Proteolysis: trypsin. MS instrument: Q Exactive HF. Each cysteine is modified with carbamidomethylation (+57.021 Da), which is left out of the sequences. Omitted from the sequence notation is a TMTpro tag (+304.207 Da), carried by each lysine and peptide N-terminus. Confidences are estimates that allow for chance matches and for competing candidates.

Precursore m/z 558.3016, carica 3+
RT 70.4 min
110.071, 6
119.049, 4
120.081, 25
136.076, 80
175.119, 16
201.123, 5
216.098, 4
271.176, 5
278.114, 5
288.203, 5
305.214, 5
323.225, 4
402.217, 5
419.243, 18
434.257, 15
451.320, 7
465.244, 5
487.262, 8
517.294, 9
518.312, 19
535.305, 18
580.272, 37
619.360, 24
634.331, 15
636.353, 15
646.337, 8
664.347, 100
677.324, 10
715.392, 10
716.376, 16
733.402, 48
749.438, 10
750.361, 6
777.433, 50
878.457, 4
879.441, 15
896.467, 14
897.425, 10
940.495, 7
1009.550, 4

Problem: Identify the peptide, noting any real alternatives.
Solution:
1. ETELYNTVMLR: secure

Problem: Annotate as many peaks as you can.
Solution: 136.076 -> immonium Y | 175.119 -> y1 | 201.123 -> int(TV) | 216.098 -> int(NT) | 271.176 -> y2-NH3 | 278.114 -> int(YN) | 288.203 -> y2 | 305.214 -> intact tag | 402.217 -> y3-NH3 | 419.243 -> y3 | 434.257 -> b1 | 517.294 -> b2-H2O | 518.312 -> y4 | 535.305 -> b2 | 619.360 -> y5 | 636.353 -> a3 | 646.337 -> b3-H2O | 664.347 -> b3 | 715.392 -> y6-H2O | 716.376 -> y6-NH3 | 733.402 -> y6 | 749.438 -> a4 | 777.433 -> b4 | 878.457 -> y7-H2O | 879.441 -> y7-NH3 | 896.467 -> y7 | 940.495 -> b5 | 1009.550 -> y8

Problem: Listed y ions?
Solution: y1, y2, y3, y4, y5, y6, y7 and y8.

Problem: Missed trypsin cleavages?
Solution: Zero.

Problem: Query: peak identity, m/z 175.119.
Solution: The m/z 175.119 peak is y1, meaning the last residue (R), charge 1+.

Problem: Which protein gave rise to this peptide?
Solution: Activin receptor type-1 (Acvr1, P80201), residues 248 to 258.